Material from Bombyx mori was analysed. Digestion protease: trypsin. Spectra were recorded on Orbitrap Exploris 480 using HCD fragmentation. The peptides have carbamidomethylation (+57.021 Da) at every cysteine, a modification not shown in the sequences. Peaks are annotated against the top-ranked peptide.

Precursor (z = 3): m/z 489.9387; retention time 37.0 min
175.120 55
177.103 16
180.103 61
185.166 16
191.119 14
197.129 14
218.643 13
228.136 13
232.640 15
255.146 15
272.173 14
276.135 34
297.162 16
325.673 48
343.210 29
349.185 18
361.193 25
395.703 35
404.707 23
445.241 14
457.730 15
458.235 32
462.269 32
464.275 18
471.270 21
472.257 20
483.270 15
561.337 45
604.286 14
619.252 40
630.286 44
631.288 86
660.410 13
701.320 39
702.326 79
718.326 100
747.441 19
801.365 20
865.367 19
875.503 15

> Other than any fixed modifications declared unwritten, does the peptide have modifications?
No reportable modification.

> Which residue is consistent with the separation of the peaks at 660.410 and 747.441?
Gap: 87.031 | Match: serine (S) | Residue mass: 87.032

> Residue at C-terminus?
R, that is, arginine.

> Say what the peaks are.
175.120  y1
325.673  b6^2+
561.337  y5
395.703  b8-H2O^2+
462.269  y4
361.193  b7^2+
404.707  b8^2+
747.441  y7
464.275  b4
349.185  y3
297.162  b5^2+
875.503  y9
232.640  b4^2+
445.241  y4-NH3
660.410  y6

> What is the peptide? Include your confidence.
RLGHEGASVVISSR
Estimated probability: 99%